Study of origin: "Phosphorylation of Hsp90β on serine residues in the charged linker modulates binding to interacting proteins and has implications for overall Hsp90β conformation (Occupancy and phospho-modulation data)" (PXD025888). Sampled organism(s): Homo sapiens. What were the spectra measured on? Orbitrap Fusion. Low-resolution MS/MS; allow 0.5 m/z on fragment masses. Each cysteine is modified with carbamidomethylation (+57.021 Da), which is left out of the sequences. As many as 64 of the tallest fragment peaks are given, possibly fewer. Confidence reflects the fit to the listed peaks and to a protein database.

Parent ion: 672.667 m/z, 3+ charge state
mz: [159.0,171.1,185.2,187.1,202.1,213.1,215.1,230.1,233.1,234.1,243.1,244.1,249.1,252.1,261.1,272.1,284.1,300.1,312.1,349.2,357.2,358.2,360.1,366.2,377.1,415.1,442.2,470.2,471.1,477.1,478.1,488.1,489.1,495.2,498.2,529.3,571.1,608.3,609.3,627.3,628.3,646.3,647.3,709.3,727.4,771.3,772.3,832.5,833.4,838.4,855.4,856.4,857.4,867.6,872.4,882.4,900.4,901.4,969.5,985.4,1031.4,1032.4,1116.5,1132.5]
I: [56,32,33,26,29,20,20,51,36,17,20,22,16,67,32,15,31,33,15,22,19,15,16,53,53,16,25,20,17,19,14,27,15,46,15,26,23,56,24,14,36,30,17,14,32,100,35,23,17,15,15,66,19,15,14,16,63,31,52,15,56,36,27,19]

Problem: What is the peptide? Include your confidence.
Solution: GIIWGEDTLMEYLENPK[Label:13C(6)15N(2)]
Confidence in the match: firm, 99%

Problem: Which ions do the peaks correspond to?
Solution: imm(W) = 159.0, b2 = 171.1, y2 = 252.1, b3 = 284.1, y3-NH3 = 349.2, y3 = 366.2, a4 = 442.2, b4 = 470.2, y4 = 495.2, y5 = 608.3, y5 13C = 609.3, y6 or b7 = 771.3, b8 = 872.4, y7-H2O = 882.4, y7 = 900.4, y7 13C = 901.4, b9 = 985.4, y8 = 1031.4, y8 13C = 1032.4, b10 = 1116.5

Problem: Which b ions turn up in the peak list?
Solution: b2, b3, b4, b8, b9 and b10.

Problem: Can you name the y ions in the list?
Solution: y2, y3, y4, y5, y7 and y8.

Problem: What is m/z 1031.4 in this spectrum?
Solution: m/z 1031.4 represents y8, namely the last 8 residues (MEYLENPK), charge 1+.